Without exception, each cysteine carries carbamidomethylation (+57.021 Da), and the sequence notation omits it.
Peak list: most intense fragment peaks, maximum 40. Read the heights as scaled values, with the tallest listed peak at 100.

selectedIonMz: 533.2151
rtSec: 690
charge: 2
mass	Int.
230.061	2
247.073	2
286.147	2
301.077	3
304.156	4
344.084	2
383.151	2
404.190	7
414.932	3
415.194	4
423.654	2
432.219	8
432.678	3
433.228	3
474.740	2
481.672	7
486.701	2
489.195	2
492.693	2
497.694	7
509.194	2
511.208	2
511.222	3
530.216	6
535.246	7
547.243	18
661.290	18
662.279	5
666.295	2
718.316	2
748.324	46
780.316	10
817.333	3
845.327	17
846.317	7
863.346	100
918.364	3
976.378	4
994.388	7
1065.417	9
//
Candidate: AMDSNDQER (99%)
PTMs: none | Molecular formula: C39H64N14O19S | Theoretical neutral mass: 1064.4193 Da | Mass error: -3.4 ppm | Share of listed intensity explained: 77% | Backbone bonds with an ion: 7 of 8 | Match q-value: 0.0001 | Taxon: Caulobacter vibrioides | Neutral mass: 1064.416 Da | Order not shown by the fragments: E8-R9
What each peak is:
* 304.156 = y2
* 432.219 = y3
* 547.243 = y4
* 661.290 = y5
* 748.324 = y6
* 863.346 = y7
* 994.388 = y8
* 497.694 = y8^2+
* 286.147 = y2-H2O
* 415.194 = y3-NH3
* 530.216 = y4-NH3
* 845.327 = y7-H2O
* 846.317 = y7-NH3
* 976.378 = y8-H2O
* 489.195 = y8-NH3^2+
* 1065.417 = precursor
* 247.073 = MD internal

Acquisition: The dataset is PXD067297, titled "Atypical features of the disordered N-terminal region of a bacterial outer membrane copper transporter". Sample origin: Caulobacter vibrioides NA1000. Experimental condition: strain: NA1000; medium: PYE. Proteins were cut into peptides with trypsin. Instrument: timsTOF Pro.